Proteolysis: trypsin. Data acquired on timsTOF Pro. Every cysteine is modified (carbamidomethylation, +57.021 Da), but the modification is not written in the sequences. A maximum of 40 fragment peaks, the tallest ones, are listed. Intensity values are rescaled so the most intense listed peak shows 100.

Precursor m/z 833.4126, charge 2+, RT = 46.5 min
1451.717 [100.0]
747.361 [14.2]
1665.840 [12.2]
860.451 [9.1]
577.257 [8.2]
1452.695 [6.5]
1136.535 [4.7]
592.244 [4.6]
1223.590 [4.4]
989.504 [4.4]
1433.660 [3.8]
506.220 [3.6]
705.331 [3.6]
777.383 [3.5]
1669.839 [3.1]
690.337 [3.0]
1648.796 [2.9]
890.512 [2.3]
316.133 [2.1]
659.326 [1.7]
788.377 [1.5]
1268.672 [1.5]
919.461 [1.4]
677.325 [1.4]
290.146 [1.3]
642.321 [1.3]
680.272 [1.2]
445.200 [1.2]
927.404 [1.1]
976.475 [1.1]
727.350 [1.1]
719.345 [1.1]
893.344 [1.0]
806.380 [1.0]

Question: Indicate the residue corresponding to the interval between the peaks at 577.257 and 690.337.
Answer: Subtraction gives 113.080, which matches the residue mass of leucine or isoleucine (L/I) (113.084).

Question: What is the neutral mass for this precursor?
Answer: The neutral mass is 1664.811 Da, from (m/z − 1.00728) × 2.

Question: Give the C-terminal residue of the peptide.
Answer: It is arginine (R).

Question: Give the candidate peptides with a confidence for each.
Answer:
  LTPMSFEIGLASEDR (very strong)

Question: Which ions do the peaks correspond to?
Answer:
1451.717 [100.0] none
747.361 [14.2] y7+
1665.840 [12.2] none
860.451 [9.1] y8+
577.257 [8.2] y5+
1452.695 [6.5] none
1136.535 [4.7] none
592.244 [4.6] int PMSFE
1223.590 [4.4] y11+
989.504 [4.4] y9+
1433.660 [3.8] y13-H2O+
506.220 [3.6] y4+
705.331 [3.6] int PMSFEI
777.383 [3.5] none
1669.839 [3.1] none
690.337 [3.0] y6+
1648.796 [2.9] none
890.512 [2.3] none
316.133 [2.1] int PMS
659.326 [1.7] b6-H2O+
788.377 [1.5] b7-H2O+
1268.672 [1.5] none
919.461 [1.4] b8+
677.325 [1.4] b6+
290.146 [1.3] y2+
642.321 [1.3] none
680.272 [1.2] none
445.200 [1.2] none
927.404 [1.1] none
976.475 [1.1] b9+
727.350 [1.1] none
719.345 [1.1] none
893.344 [1.0] none
806.380 [1.0] b7+